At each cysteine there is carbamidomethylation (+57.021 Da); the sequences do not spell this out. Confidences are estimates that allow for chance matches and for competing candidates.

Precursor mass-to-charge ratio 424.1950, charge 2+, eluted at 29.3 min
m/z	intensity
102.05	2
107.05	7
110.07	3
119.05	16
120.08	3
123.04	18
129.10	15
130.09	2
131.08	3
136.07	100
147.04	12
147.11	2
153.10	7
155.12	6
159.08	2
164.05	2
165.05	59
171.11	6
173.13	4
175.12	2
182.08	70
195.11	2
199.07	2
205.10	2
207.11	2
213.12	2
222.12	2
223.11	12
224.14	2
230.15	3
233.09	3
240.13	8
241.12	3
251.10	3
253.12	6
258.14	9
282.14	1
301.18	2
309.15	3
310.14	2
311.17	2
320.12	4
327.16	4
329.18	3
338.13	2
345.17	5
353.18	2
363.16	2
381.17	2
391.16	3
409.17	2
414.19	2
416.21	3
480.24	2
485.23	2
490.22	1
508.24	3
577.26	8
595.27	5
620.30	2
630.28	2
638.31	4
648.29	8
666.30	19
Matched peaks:
182.08	y(1) +Y
253.12	y(2) +A
258.14	b(2) +KE
345.17	b(3) +S
508.24	b(4) +Y
595.27	b(5) +S
666.30	b(6) +A
240.13	b(2)-H2O
241.12	b(2)-NH3
327.16	b(3)-H2O
490.22	b(4)-H2O
577.26	b(5)-H2O
648.29	b(6)-H2O
230.15	a(2)
480.24	a(4)
638.31	a(6)
131.08	int(SA-CO)
159.08	int(SA)
223.11	int(SY-CO)
233.09	int(SY-H2O)
251.10	int(SY)
320.12	int(SYS-H2O)
338.13	int(SYS)
409.17	int(SYSA)
102.05	Imm-E
136.07	Imm-Y
Peptide matches:
1. KESYSAY (0.98)
Mods: none | Monoisotopic mass: 846.3759 Da | Precursor mass error: -0.6 ppm | Cleavages seen: 5 of 6 | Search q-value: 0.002 | Neutral mass: 846.375 Da | Termini: one end was not made by the enzyme | Residues whose order the peaks leave open: K1-E2

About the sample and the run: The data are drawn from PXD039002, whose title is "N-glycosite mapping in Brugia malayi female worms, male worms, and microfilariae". This sample is of Brugia malayi origin. Sample details: material: microfilariae; time: microfilariae; treatment: PNGase F deglycosylation in 18O water; extract: total tryptic peptides (no enrichment). The protease used was trypsin. Recorded with HCD fragmentation (instrument: Q Exactive).